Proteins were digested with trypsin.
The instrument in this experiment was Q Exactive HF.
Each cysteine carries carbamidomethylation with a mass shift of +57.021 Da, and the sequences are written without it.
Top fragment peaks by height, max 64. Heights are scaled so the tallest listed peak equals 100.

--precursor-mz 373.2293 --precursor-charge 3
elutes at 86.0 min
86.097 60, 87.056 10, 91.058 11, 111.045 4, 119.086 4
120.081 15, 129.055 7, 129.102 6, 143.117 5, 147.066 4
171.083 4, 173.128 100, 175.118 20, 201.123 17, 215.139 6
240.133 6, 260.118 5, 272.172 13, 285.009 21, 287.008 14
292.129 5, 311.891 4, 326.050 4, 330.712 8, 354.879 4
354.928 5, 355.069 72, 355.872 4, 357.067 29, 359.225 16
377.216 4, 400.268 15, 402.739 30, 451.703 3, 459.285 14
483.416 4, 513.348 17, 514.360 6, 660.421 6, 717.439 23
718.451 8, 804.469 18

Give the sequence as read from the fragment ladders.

The precursor sits at m/z 373.2293 with charge 3+, so the neutral mass is 1116.666 Da.

Reading the y ions from the C-terminus, with water plus a proton (19.018) as the start:
y1 175.118: +156.100 = R
y2 272.172: +97.054 = P
y3 400.268: +128.096 = K
y4 513.348: +113.080 = L/I
y5 660.421: +147.073 = F
y6 717.439: +57.018 = G
y7 804.469: +87.030 = S
Spacing between the final y ion and MH+: 313.20 = an open gap

Sequence with mass gaps: [gap 313.20]SGFLKPR. Each L may be isoleucine.

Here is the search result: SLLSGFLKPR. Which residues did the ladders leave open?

The gap of 313.20 is SLL, calculated 313.200.
Calculated mass 1116.666 Da; observed 1116.666 Da.

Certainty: 99%
Interpreted peaks: {"a2": 173.13, "imm L/I": 86.10, "y7^2": 402.74, "y6": 717.44, "y1": 175.12, "y7": 804.47, "b2": 201.12, "y4": 513.35, "y6^2": 359.23, "imm F": 120.08, "y3": 400.27, "y8^2": 459.29, "y2": 272.17, "y5^2": 330.71, "y5": 660.42, "internal SGF": 292.13}